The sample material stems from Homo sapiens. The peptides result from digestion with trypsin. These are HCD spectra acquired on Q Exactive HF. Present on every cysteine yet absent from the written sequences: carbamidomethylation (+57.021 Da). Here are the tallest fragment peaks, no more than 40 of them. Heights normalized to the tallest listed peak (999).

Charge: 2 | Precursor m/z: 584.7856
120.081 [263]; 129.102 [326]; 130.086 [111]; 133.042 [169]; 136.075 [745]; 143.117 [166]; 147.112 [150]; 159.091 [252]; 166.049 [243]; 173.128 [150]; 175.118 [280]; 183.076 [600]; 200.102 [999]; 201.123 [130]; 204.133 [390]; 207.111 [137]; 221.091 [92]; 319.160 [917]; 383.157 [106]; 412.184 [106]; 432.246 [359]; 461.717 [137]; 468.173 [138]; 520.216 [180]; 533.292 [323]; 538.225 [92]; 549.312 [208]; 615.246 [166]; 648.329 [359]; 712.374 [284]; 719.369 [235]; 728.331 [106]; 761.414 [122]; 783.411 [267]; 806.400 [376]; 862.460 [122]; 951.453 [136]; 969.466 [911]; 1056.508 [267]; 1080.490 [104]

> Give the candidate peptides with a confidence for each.
  AQYSWTIN(deam)GK 99%

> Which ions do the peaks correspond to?
129.102	y1-H2O
130.086	y1-NH3
136.075	Y immonium
147.112	y1
159.091	W immonium
183.076	b2-NH3
200.102	b2
204.133	y2
319.160	y3
432.246	y4
533.292	y5
538.225	internal-YSWT
719.369	y6
806.400	y7
951.453	y8-H2O
969.466	y8
1080.490	y9-NH3

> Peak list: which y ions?
y1, y2, y3, y4, y5, y6, y7 and y8.